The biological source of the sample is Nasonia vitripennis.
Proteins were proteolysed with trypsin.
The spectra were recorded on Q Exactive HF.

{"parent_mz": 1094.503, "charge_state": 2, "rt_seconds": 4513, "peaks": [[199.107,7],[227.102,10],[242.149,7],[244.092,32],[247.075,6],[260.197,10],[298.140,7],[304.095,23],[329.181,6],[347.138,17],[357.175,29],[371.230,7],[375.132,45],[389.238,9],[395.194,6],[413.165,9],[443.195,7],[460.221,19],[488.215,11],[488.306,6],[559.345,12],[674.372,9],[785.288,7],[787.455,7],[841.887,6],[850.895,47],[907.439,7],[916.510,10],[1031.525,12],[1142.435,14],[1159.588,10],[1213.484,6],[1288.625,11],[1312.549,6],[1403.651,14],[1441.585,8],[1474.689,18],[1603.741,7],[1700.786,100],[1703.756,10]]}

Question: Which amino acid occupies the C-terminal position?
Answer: The residue is lysine (K).

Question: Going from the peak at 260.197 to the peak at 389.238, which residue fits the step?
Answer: The gap amounts to 129.041; the matching residue is glutamate (E) at residue mass 129.043.

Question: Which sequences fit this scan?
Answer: MDGALPEADEQDELDAVELK (99%)

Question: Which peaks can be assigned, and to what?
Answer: 199.107 = internal PE-CO; 227.102 = internal PE; 242.149 = internal GAL; 244.092 = internal QD; 247.075 = b(2); 260.197 = y(2); 298.140 = internal PEA; 304.095 = b(3); 347.138 = a(4); 357.175 = internal DGAL; 371.230 = y(3)-H2O; 375.132 = b(4); 389.238 = y(3); 413.165 = internal PEAD; 460.221 = a(5); 488.215 = b(5); 488.306 = y(4); 559.345 = y(5); 674.372 = y(6); 787.455 = y(7); 841.887 = y(15)-H2O++; 850.895 = y(15)++; 907.439 = y(16)++; 1031.525 = y(9); 1159.588 = y(10); 1288.625 = y(11); 1403.651 = y(12); 1474.689 = y(13); 1603.741 = y(14); 1700.786 = y(15)